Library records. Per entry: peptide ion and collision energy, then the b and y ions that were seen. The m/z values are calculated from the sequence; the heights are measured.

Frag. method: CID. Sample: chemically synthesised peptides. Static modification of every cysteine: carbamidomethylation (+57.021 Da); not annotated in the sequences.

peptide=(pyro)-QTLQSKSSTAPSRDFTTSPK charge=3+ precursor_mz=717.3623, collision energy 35
244.166 = 10 (y2+)
326.171 = 4 (b3+)
331.198 = 3 (y3+)
398.198 = 1 (y7++)
422.214 = 2 (b8++)
432.245 = 2 (y4+)
454.230 = 7 (b4+)
519.764 = 2 (y9++)
533.293 = 3 (y5+)
541.262 = 11 (b5+)
568.291 = 14 (y10++)
603.809 = 31 (y11++)
654.333 = 9 (y12++)
669.357 = 3 (b6+)
678.349 = 6 (b13++)
680.361 = 20 (y6+)
697.849 = 36 (y13++)
735.863 = 16 (b14++)
741.365 = 96 (y14++)
756.389 = 6 (b7+)
795.388 = 7 (y7+)
805.413 = 19 (y15++)
809.397 = 1 (b15++)
843.421 = 2 (b8+)
848.929 = 100 (y16++)
859.921 = 4 (b16++)
910.445 = 4 (b17++)
912.958 = 15 (y17++)
944.468 = 9 (b9+)
951.489 = 1 (y8+)
953.961 = 10 (b18++)
969.500 = 2 (y18++)
1002.487 = 3 (b19++)
1015.505 = 3 (b10+)
1020.024 = 1 (y19++)
1135.574 = 3 (y10+)
1206.611 = 2 (y11+)

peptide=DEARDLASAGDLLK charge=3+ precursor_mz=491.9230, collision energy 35
147.113 = 3 (y1+)
187.144 = 4 (y3++)
245.077 = 18 (b2+)
260.197 = 6 (y2+)
294.125 = 3 (b5++)
308.687 = 4 (y6++)
316.114 = 2 (b3+)
350.667 = 19 (b6++)
352.203 = 73 (y7++)
373.281 = 6 (y3+)
386.185 = 73 (b7++)
387.721 = 22 (y8++)
429.701 = 38 (b8++)
444.263 = 4 (y9++)
465.220 = 51 (b9++)
472.215 = 21 (b4+)
493.731 = 1 (b10++)
501.777 = 2 (y10++)
545.329 = 100 (y5+)
551.244 = 4 (b11++)
579.828 = 8 (y11++)
587.242 = 10 (b5+)
607.786 = 10 (b12++)
615.346 = 59 (y12++)
616.366 = 44 (y6+)
664.328 = 18 (b13++)
679.867 = 5 (y13++)
700.326 = 22 (b6+)
703.398 = 86 (y7+)
771.363 = 43 (b7+)
774.436 = 17 (y8+)
858.395 = 3 (b8+)

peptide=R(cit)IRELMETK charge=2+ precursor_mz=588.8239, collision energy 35
248.160 = 52 (y2+)
377.203 = 4 (y3+)
427.278 = 1 (b3+)
465.247 = 1 (b7++)
508.244 = 6 (y4+)
510.281 = 55 (y8++)
515.771 = 3 (b8++)
556.320 = 7 (b4+)
621.328 = 7 (y5+)
669.404 = 6 (b5+)
750.370 = 3 (y6+)
800.445 = 15 (b6+)
906.471 = 4 (y7+)
929.487 = 100 (b7+)
1019.555 = 6 (y8+)
1030.535 = 20 (b8+)

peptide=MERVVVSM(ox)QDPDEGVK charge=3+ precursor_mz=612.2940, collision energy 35
246.181 = 2 (y2+)
261.090 = 3 (b2+)
303.203 = 5 (y3+)
308.168 = 1 (b5++)
322.666 = 10 (y6++)
357.702 = 5 (b6++)
380.180 = 1 (y7++)
401.218 = 3 (b7++)
417.191 = 12 (b3+)
432.245 = 10 (y4+)
444.209 = 14 (y8++)
474.736 = 26 (b8++)
516.260 = 12 (b4+)
517.727 = 29 (y9++)
538.765 = 39 (b9++)
547.272 = 5 (y5+)
561.243 = 85 (y10++)
596.278 = 83 (b10++)
615.328 = 4 (b5+)
644.325 = 100 (y6+)
644.805 = 24 (b11++)
660.311 = 4 (y12++)
702.318 = 11 (b12++)
709.845 = 3 (y13++)
714.397 = 86 (b6+)
759.352 = 63 (y7+)
766.840 = 8 (b13++)
787.896 = 9 (y14++)
795.350 = 5 (b14++)
801.429 = 19 (b7+)
844.885 = 64 (b15++)
852.417 = 6 (y15++)
887.411 = 45 (y8+)
948.464 = 13 (b8+)
1034.446 = 3 (y9+)
1076.523 = 2 (b9+)
1121.478 = 7 (y10+)
1191.550 = 5 (b10+)

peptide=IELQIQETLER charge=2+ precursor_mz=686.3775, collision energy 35
243.134 = 33 (b2+)
304.162 = 18 (y2+)
356.218 = 20 (b3+)
388.201 = 4 (y6++)
417.246 = 19 (y3+)
444.743 = 1 (y7++)
484.277 = 22 (b4+)
508.772 = 2 (y8++)
518.293 = 26 (y4+)
565.314 = 100 (y9++)
597.361 = 40 (b5+)
629.836 = 7 (y10++)
647.336 = 33 (y5+)
725.419 = 18 (b6+)
775.394 = 82 (y6+)
854.462 = 15 (b7+)
888.479 = 71 (y7+)
955.509 = 13 (b8+)
1016.537 = 36 (y8+)
1068.594 = 14 (b9+)
1129.621 = 38 (y9+)
1197.636 = 9 (b10+)
1258.664 = 3 (y10+)

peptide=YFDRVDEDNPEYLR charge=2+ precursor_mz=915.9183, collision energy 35
288.203 = 3 (y2+)
311.139 = 2 (b2+)
426.166 = 4 (b3+)
451.266 = 13 (y3+)
518.241 = 2 (y8++)
580.309 = 3 (y4+)
582.267 = 5 (b4+)
677.362 = 42 (y5+)
681.336 = 3 (b5+)
690.789 = 2 (b11++)
703.339 = 37 (y11++)
760.852 = 8 (y12++)
772.320 = 4 (b12++)
791.405 = 100 (y6+)
796.362 = 41 (b6+)
828.862 = 4 (b13++)
834.387 = 9 (y13++)
906.432 = 47 (y7+)
925.405 = 7 (b7+)
1035.474 = 38 (y8+)
1040.432 = 88 (b8+)
1150.501 = 18 (y9+)
1154.475 = 22 (b9+)
1249.570 = 9 (y10+)
1251.528 = 2 (b10+)
1380.570 = 12 (b11+)
1405.671 = 1 (y11+)
1543.634 = 4 (b12+)
1656.718 = 6 (b13+)

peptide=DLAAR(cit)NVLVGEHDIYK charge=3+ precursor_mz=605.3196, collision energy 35
229.118 = 16 (b2+)
300.155 = 10 (b3+)
371.193 = 5 (b4+)
431.209 = 5 (y7++)
480.743 = 3 (y8++)
505.785 = 3 (b10++)
528.278 = 1 (b5+)
537.285 = 3 (y9++)
538.287 = 1 (y4+)
570.306 = 1 (b11++)
586.819 = 1 (y10++)
643.841 = 17 (y11++)
722.383 = 16 (y12++)
757.902 = 37 (y13++)
793.420 = 100 (y14++)
854.473 = 3 (b8+)
861.410 = 2 (y7+)

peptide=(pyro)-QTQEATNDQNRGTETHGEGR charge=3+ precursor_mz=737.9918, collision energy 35
232.140 = 9 (y2+)
328.659 = 9 (y6++)
341.146 = 9 (b3+)
361.183 = 1 (y3+)
418.204 = 8 (y4+)
443.704 = 1 (y8++)
470.188 = 31 (b4+)
472.215 = 4 (y9++)
541.225 = 9 (b5+)
550.266 = 6 (y10++)
555.263 = 5 (y5+)
607.287 = 10 (y11++)
642.273 = 11 (b6+)
656.311 = 18 (y6+)
663.787 = 2 (b12++)
671.316 = 26 (y12++)
714.311 = 4 (b13++)
728.830 = 37 (y13++)
778.832 = 1 (b14++)
785.851 = 65 (y14++)
829.356 = 2 (b15++)
836.375 = 100 (y15++)
871.894 = 79 (y16++)
897.885 = 16 (b16++)
936.415 = 40 (y17++)
943.423 = 3 (y9+)
990.918 = 25 (b18++)
999.401 = 4 (b9+)
1000.444 = 2 (y18++)
1019.428 = 2 (b19++)
1269.545 = 2 (b11+)
1427.615 = 2 (b13+)

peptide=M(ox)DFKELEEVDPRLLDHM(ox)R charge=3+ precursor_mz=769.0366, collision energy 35
410.138 = 2 (b3+)
459.213 = 16 (y3+)
519.726 = 2 (b8++)
527.285 = 100 (y8++)
634.332 = 3 (y10++)
667.276 = 3 (b5+)
675.300 = 1 (b11++)
687.324 = 2 (y5+)
698.854 = 2 (y11++)
753.351 = 2 (b12++)
780.360 = 1 (b6+)
800.408 = 1 (y6+)
819.917 = 3 (y13++)
884.438 = 4 (y14++)
909.402 = 2 (b7+)
923.948 = 21 (b15++)
948.486 = 3 (y15++)
956.509 = 1 (y7+)
992.478 = 2 (b16++)
1022.020 = 1 (y16++)
1038.445 = 3 (b8+)
1053.562 = 2 (y8+)
1079.533 = 1 (y17++)
1137.513 = 2 (b9+)
1252.540 = 50 (b10+)

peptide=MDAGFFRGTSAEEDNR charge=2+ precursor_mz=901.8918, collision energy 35
289.162 = 13 (y2+)
404.189 = 1 (y3+)
533.231 = 2 (y4+)
733.311 = 1 (y6+)
757.814 = 1 (b14++)
778.858 = 100 (y14++)
820.343 = 1 (y7+)
825.371 = 2 (b7+)
978.412 = 4 (y9+)
1270.552 = 4 (b12+)
1399.595 = 2 (b13+)
1514.622 = 19 (b14+)

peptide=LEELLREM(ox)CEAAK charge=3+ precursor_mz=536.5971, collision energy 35
243.134 = 11 (b2+)
372.177 = 2 (b3+)
485.261 = 2 (b4+)
505.723 = 6 (y8++)
515.766 = 3 (b8++)
562.265 = 10 (y9++)
618.807 = 12 (y10++)
683.329 = 100 (y11++)
747.850 = 18 (y12++)
854.338 = 1 (y7+)

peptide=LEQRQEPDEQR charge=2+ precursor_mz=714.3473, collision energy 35
243.134 = 1 (b2+)
303.178 = 36 (y2+)
432.220 = 51 (y3+)
527.294 = 6 (b4+)
529.255 = 2 (y8++)
593.284 = 100 (y9++)
627.291 = 6 (b10++)
644.300 = 45 (y5+)
655.352 = 4 (b5+)
657.805 = 1 (y10++)
773.342 = 5 (y6+)
784.395 = 39 (b6+)
901.401 = 7 (y7+)
996.474 = 79 (b8+)
1125.517 = 33 (b9+)
1253.576 = 7 (b10+)

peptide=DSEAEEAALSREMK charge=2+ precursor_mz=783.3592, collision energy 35
278.153 = 18 (y2+)
332.109 = 2 (b3+)
403.146 = 1 (b4+)
407.196 = 4 (y3+)
417.729 = 4 (y7++)
453.247 = 4 (y8++)
517.769 = 5 (y9++)
532.189 = 5 (b5+)
563.297 = 13 (y4+)
580.265 = 5 (b11++)
582.290 = 15 (y10++)
617.808 = 23 (y11++)
644.786 = 12 (b12++)
650.329 = 45 (y5+)
661.231 = 12 (b6+)
682.330 = 21 (y12++)
710.306 = 8 (b13++)
725.846 = 100 (y13++)
732.268 = 21 (b7+)
763.413 = 55 (y6+)
803.305 = 8 (b8+)
834.450 = 52 (y7+)
905.487 = 63 (y8+)
916.389 = 8 (b9+)
1034.530 = 46 (y9+)
1159.523 = 8 (b11+)
1163.573 = 26 (y10+)
1234.610 = 6 (y11+)
1288.565 = 26 (b12+)
1363.652 = 2 (y12+)
1419.606 = 34 (b13+)